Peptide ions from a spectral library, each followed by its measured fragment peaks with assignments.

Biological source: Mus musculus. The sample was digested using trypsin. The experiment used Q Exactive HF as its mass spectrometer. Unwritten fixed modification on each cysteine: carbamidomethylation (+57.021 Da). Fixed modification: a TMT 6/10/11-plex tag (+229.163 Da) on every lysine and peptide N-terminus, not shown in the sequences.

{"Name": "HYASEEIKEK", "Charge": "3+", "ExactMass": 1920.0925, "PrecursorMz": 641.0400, "data": {"101.07": 1.5,"102.06": [5.9, "imm. E"],"110.07": [12.6, "imm. H"],"115.09": 1.7,"133.04": 5.0,"136.08": [16.7, "imm. Y"],"152.07": 1.7,"155.08": 1.4,"155.13": 4.2,"156.12": 1.7,"158.09": 1.6,"158.13": 1.7,"158.14": 4.4,"159.13": 4.1,"167.09": 1.8,"173.15": 9.9,"175.12": 10.2,"175.16": 4.2,"176.16": 7.4,"180.08": 4.0,"182.08": 1.7,"186.15": 6.5,"188.16": 7.9,"199.07": 3.0,"209.10": 1.3,"217.08": 1.4,"226.12": 1.9,"229.17": 4.1,"230.17": [100.0, "tag ion"],"247.20": 1.4,"248.18": 1.9,"272.17": 1.6,"273.13": 3.4,"273.21": 3.6,"287.19": 1.7,"301.21": 1.7,"301.24": 1.5,"313.24": 1.9,"339.23": [6.7, "a1"],"358.27": [1.8, "y1-H2O"],"367.23": [13.3, "b1"],"376.28": [26.3, "y1"],"386.26": 1.8,"416.23": 10.2,"433.30": 1.6,"447.31": 4.1,"487.27": 2.5,"487.31": [2.7, "y2-H2O"],"488.34": [3.2, "y4 2+"],"502.30": [1.3, "a2"],"504.33": 3.1,"505.32": [8.9, "y2"],"530.29": [7.8, "b2"],"537.37": 1.4,"544.29": 4.4,"544.33": 3.1,"546.30": 1.3,"560.29": 7.3,"561.36": 3.3,"572.33": 6.7,"598.34": 1.7,"601.33": [4.9, "b3"],"608.82": 7.0,"608.87": 3.0,"613.39": 1.6,"618.38": 6.2,"623.37": 10.1,"645.34": 3.4,"673.34": 17.0,"689.42": 1.7,"696.41": [1.7, "y8 2+"],"705.45": 1.6,"707.36": 1.3,"708.46": 1.6,"754.34": 1.3,"764.35": 4.1,"777.94": [4.3, "y9 2+"],"783.32": 1.5,"789.42": 1.4,"817.40": [5.2, "b5"],"862.58": [3.5, "y3"],"882.49": 7.9,"882.89": 1.8,"883.99": 5.2,"884.39": 1.8,"906.43": 1.5,"946.45": [5.2, "b6"],"1050.56": 1.5,"1059.52": [4.2, "b7"],"1061.52": 3.3,"1104.70": [1.3, "y5"],"1150.41": 1.5,"1164.65": 1.4,"1179.61": 1.5,"1234.69": 1.6,"1397.74": 1.8,"1398.76": 1.8,"1399.76": [1.8, "b8-NH3"],"1608.64": 1.6,"1612.65": 1.3}}
Certainty: firm, 99%